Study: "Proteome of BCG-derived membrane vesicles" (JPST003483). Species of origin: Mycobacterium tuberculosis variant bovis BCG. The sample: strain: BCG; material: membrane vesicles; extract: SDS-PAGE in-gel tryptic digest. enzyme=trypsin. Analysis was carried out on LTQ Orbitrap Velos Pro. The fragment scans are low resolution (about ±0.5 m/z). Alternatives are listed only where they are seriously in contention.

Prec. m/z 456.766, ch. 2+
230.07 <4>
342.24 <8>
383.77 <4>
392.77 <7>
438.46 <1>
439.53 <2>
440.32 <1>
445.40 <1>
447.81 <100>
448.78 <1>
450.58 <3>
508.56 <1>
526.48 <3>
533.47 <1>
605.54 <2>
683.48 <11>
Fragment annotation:
y6 683.48
y7^2+ +T 392.77
b3 +GAT 230.07
y7-18^2+ 383.77
precursor-18^2+ 447.81
Candidate peptides:
1. GATPVQALR 0.85
Theoretical neutral mass: 911.5189 Da; Bond coverage: 2 of 8; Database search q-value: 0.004